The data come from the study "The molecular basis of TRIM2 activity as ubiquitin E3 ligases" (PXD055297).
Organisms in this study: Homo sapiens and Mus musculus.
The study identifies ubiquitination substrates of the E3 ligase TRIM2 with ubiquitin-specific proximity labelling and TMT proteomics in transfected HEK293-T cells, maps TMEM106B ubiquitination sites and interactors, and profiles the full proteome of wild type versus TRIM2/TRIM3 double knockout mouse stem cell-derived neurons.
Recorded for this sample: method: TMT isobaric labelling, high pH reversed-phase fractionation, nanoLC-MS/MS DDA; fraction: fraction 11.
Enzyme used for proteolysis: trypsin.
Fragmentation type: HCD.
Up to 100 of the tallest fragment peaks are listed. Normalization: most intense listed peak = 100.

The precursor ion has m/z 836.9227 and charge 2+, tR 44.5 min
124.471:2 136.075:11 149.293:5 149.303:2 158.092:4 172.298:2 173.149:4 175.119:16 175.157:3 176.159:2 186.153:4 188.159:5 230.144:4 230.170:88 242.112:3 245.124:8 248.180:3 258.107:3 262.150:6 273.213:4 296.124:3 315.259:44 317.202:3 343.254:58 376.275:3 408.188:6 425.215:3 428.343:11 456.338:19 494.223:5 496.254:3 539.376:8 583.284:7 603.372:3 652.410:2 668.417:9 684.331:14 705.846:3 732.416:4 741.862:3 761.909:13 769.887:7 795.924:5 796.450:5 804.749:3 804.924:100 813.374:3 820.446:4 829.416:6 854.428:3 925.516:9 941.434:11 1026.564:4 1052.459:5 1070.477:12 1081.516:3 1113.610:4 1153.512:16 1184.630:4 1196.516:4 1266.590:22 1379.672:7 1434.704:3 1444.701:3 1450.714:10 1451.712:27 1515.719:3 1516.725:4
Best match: (+229.16)-LLM(+15.99)EQETSAYSR (confidence 0.99)
Elemental formula: C68[13C]4H118N17[15N]O25S
Calculated mass: 1671.8341 Da
Share of listed intensity explained: 73%
Bond coverage: 11 of 11
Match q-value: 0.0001
Ions assigned: 136.075 immonium Y, 158.092 y1-NH3, 175.119 y1, 230.170 cleaved tag, 245.124 y2-NH3, 262.150 y2, 315.259 a1, 343.254 b1, 408.188 y3-NH3, 425.215 y3, 428.343 a2, 456.338 b2, 496.254 y4, 539.376 b3-CH4SO, 583.284 y5, 603.372 b3, 668.417 b4-CH4SO, 684.331 y6, 732.416 b4, 804.924 prec-CH4SO^2, 813.374 y7, 925.516 b6-CH4SO, 941.434 y8, 1026.564 b7-CH4SO, 1052.459 y9-H2O, 1070.477 y9, 1153.512 y10-CH4SO, 1184.630 b9-CH4SO, 1266.590 y11-CH4SO